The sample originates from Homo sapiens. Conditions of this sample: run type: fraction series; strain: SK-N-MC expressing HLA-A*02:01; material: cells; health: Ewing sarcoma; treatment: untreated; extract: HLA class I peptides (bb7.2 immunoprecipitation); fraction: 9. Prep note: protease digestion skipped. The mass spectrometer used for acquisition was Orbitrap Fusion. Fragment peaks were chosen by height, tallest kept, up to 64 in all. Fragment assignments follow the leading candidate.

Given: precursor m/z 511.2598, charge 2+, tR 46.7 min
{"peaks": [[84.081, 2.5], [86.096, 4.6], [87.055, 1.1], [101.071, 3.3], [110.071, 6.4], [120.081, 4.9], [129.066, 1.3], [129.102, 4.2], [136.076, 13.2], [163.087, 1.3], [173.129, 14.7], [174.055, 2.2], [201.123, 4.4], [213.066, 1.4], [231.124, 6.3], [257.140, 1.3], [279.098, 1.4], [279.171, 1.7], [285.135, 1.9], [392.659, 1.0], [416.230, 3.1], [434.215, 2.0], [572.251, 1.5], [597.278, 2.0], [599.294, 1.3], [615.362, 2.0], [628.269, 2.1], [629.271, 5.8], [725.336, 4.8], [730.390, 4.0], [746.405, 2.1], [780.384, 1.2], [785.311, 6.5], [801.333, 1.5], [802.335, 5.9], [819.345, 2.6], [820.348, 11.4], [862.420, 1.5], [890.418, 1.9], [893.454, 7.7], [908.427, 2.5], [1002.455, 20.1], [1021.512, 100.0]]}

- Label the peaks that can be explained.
  84.081: immonium K-NH3; 86.096: immonium L/I; 101.071: a2; 110.071: immonium H; 120.081: immonium F; 129.066: b2; 136.076: immonium Y; 279.171: y2; 416.230: y3; 615.362: y5; 725.336: b7-H2O; 730.390: y6; 862.420: a8; 890.418: b8; 893.454: y7; 1021.512: parent

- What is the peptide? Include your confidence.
  GAYDAKHFL
Est. probability: 99%

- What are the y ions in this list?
  y2, y3, y5, y6 and y7.

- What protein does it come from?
  COP9 signalosome complex subunit 3 (COPS3, Q9UNS2), residues 174 to 182.

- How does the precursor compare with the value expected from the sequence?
  m/z (calc) = 511.2587; error = +2.1 ppm.